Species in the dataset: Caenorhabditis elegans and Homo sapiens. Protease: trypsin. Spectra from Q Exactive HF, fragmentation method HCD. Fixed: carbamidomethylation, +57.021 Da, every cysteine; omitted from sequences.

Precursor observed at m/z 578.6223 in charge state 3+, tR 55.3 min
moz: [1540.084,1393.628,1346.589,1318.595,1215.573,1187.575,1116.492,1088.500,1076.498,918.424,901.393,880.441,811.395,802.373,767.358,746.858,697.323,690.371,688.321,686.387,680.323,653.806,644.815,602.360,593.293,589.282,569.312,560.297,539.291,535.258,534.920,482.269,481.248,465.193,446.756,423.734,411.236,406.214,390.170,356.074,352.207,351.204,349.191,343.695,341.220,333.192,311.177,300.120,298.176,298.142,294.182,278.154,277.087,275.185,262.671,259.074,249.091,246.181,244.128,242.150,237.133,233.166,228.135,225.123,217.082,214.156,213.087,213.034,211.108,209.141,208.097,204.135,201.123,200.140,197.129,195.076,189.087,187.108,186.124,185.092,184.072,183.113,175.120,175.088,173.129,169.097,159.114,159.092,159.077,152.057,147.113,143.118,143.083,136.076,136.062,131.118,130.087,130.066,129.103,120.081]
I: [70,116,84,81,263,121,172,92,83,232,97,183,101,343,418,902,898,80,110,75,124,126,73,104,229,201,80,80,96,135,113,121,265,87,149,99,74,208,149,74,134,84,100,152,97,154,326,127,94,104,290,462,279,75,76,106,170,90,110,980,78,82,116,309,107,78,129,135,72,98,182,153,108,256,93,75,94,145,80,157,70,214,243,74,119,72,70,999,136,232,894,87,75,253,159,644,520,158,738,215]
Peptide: IQVSETDDRANVGAMK
Probability correct: 0.99
Mods: none
Calculated mass: 1732.8414 Da
Precursor mass error: +2.1 ppm
Explained intensity: 39%
Source protein: sphinganine-1-phosphate aldolase (spl-3, Q966E7)
Location: 254-269
Organism: Caenorhabditis elegans
Observed mass: 1732.845 Da
Assignments: b2 (242.150), y14^2 (746.858), y13^2 (697.323), y1 (147.113), y1-18 (129.103), y1-17 (130.087), y2 (278.154), y15-17^2 (802.373), b2-17 (225.123), y9^2 (481.248), y4 (406.214), y11^2 (589.282), y12^2 (653.806), VGA internal (228.135), y13 (1393.628), y13-18^2 (688.321), y3 (349.191), y8^2 (423.734), b3 (341.220), a2 (214.156)